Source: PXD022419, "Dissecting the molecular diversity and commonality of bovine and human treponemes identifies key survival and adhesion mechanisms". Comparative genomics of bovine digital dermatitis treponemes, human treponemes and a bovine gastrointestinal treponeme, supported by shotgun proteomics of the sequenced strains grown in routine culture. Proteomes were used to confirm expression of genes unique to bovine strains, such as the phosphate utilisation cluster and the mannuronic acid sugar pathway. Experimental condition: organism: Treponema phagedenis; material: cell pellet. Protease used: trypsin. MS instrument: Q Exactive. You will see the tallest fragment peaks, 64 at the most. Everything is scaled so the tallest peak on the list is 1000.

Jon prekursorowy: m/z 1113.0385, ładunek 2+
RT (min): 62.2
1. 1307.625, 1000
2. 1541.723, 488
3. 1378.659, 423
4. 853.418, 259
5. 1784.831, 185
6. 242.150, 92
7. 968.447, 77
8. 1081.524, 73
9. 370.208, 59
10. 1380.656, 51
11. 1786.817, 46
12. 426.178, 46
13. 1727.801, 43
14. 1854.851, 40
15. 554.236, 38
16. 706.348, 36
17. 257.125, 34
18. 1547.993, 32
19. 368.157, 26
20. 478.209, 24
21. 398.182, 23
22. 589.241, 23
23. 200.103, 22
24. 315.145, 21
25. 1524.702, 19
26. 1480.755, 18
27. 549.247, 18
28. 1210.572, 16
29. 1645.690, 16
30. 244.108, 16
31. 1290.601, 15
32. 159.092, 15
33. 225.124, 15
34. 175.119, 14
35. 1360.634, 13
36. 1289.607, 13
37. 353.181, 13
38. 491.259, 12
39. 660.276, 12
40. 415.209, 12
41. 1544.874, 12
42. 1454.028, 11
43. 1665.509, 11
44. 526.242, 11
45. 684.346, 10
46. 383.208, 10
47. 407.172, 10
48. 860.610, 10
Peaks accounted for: 159.09 W immonium, 175.12 y(1), 200.10 int(QA), 225.12 b(2)-NH3, 242.15 b(2), 244.11 int(GW), 257.13 int(QQ), 315.15 int(AGW), 353.18 b(3)-NH3, 370.21 b(3), 407.17 int(GWY), 478.21 int(AGWY), 491.26 y(4), 684.35 b(6), 706.35 y(6), 853.42 y(7), 968.45 y(8), 1081.52 y(9), 1210.57 y(10), 1289.61 y(11)-H2O, 1290.60 y(11)-NH3, 1307.63 y(11), 1378.66 y(12), 1524.70 y(13)-NH3, 1541.72 y(13), 1727.80 y(14), 1784.83 y(15)
Rank 1: LQQAGWYAPEIDFSQNTTR (0.99)
Modifications: none | Chemical formula: C99H145N27O32 | Precursor error: +3.4 ppm | Cleavages seen: 14 of 18 | Order taken from the database: L1-Q2, S14-Q15, N16-T18